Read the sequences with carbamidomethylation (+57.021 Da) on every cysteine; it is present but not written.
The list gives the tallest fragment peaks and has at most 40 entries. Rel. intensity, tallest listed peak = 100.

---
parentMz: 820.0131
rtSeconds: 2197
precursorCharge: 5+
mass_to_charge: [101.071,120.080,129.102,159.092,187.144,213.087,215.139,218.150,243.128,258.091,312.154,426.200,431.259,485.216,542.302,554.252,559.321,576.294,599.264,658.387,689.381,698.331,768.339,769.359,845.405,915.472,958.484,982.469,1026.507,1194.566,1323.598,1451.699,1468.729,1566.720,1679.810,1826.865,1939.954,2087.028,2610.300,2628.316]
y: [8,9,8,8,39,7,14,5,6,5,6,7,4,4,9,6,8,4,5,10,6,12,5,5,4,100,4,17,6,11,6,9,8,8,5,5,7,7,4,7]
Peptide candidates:
#1 TLVSSHHGYPDEKDLFIFWNKIPDVNQPCVQNVAK, good
Chemical formula: C186H279N49O54S | Monoisotopic mass: 4095.0313 Da | Error: -0.5 ppm | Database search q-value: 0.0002 | Protein: Phloem filament protein (E5676_scaffold306G001660, A0A5D3D2J2) | Organism: Cucumis melo | Observed mass: 4095.029 Da
Explained peaks: 218.150 (y2+); 431.259 (y4+); 559.321 (y5+); 658.387 (y6+); 915.472 (y8+); 1468.729 (y13+); 215.139 (b2+); 982.469 (b9+); 1194.566 (b11+); 1323.598 (b12+); 1451.699 (b13+); 1566.720 (b14+); 1679.810 (b15+); 1826.865 (b16+); 1939.954 (b17+); 2087.028 (b18+); 2628.316 (b22+); 129.102 (y1-H2O+); 542.302 (y5-NH3+); 1026.507 (y9-NH3+); 2610.300 (b22-H2O+); 187.144 (a2+); 213.087 (int. PD); 258.091 (int. PC); 312.154 (int. PDV); 426.200 (int. PDVN); 485.216 (int. QPCV); 576.294 (int. FWNK); 599.264 (int. PCVQN); 698.331 (int. PDEKDL); 101.071 (Q immonium); 120.080 (F immonium); 159.092 (W immonium)

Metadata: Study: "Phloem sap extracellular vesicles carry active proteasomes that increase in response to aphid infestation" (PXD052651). The sample derives from Cucumis melo var. momordica. Sample details: material: phloem sap extracellular vesicles. Digestion: trypsin. Data acquired on TripleTOF 5600.